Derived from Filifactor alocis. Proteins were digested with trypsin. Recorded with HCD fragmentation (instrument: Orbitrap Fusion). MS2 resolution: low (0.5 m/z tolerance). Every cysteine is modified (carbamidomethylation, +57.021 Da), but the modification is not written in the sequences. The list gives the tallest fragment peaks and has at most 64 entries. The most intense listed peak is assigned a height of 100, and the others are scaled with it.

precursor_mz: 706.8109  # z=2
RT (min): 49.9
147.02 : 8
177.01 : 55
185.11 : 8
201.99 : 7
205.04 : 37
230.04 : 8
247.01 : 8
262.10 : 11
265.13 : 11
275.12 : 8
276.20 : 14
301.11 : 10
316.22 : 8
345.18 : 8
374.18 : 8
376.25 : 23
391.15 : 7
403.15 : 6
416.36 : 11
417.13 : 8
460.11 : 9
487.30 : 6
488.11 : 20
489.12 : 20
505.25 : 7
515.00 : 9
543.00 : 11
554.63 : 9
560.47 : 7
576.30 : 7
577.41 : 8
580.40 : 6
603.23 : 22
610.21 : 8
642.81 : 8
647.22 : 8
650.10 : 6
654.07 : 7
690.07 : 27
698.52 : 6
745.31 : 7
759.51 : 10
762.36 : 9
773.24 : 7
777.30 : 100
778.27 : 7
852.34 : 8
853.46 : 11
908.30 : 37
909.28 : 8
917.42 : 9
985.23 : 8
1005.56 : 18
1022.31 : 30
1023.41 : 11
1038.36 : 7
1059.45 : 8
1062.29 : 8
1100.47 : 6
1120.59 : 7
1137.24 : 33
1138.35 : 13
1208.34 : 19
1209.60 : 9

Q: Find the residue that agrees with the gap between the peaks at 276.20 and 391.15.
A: Peak-to-peak difference 114.95; matches aspartate (D), residue mass 115.03.

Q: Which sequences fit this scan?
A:
1. GFADNMSSNINDK: near certain

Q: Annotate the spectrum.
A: 147.02 -> y1+, 177.01 -> a2+, 205.04 -> b2+, 262.10 -> y2+, 276.20 -> b3+, 376.25 -> y3+, 391.15 -> b4+, 487.30 -> b5-H2O+, 488.11 -> b5-NH3+, 505.25 -> b5+, 603.23 -> y5+, 690.07 -> y6+, 777.30 -> y7+, 778.27 -> y7+ iso1, 908.30 -> y8+, 909.28 -> y8+ iso1, 1022.31 -> y9+, 1023.41 -> y9+ iso1, 1137.24 -> y10+, 1138.35 -> y10+ iso1, 1208.34 -> y11+

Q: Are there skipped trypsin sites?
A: None were missed.

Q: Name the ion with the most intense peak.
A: m/z 777.30 is assigned as y7+, that is, the last 7 residues (SSNINDK), charge 1+.

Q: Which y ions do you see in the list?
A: y1, y2, y3, y5, y6, y7, y8, y9, y10 and y11.

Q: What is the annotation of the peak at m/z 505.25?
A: The peak at m/z 505.25 is b5+: the first 5 residues (GFADN), charge 1+.